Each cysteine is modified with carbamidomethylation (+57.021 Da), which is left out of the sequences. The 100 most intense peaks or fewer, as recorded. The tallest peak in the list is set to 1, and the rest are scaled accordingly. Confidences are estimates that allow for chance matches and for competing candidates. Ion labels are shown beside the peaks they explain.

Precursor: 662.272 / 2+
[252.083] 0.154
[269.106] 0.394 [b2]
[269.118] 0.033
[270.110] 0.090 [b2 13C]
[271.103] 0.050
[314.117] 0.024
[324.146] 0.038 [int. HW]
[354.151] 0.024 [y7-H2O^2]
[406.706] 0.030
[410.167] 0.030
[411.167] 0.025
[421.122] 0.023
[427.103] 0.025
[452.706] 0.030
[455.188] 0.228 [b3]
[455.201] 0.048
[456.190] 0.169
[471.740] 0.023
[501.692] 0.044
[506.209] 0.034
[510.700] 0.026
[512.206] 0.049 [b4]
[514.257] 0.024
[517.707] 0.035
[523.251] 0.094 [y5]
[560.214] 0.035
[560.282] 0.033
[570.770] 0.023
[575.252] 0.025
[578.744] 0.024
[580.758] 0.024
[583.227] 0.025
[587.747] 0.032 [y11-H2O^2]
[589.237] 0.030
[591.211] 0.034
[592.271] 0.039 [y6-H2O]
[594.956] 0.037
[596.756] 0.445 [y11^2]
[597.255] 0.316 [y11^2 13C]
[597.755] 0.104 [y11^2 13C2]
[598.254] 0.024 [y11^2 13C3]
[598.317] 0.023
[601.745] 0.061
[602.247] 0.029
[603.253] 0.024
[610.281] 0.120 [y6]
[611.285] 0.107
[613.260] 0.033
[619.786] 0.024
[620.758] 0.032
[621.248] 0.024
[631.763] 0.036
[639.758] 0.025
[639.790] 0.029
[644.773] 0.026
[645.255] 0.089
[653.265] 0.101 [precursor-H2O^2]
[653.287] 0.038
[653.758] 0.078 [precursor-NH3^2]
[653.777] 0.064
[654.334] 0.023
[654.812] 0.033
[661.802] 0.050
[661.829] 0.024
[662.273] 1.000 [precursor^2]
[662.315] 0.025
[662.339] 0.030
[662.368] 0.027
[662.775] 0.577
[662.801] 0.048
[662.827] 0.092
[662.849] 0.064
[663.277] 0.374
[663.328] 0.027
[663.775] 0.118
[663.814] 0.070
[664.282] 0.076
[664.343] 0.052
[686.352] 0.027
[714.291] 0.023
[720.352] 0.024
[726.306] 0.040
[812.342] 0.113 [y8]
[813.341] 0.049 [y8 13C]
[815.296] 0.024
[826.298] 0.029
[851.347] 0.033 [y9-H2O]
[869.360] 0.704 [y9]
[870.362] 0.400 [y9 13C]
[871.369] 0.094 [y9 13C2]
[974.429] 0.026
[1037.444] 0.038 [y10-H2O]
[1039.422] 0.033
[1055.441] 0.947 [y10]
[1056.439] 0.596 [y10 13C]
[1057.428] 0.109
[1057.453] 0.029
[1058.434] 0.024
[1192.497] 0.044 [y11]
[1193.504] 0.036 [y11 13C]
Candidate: MHWGSDSSSSSR
Confidence: confident
Close rivals: none close
Modifications: none; Elemental formula: C52H78N18O21S; Calculated monoisotopic mass: 1322.5310 Da; Bonds covered: 6 of 11; Measured neutral mass: 1322.529 Da; Order not shown by the fragments: S5-D6, S8-R12

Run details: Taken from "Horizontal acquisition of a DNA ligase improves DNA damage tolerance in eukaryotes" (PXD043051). The specimen is from Adineta vaga. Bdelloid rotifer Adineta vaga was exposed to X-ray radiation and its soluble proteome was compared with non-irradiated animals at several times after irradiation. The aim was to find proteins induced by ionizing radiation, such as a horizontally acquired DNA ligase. Conditions of this sample: material: whole animal soluble protein extract. Proteolytic enzyme: trypsin. Measured on timsTOF Pro.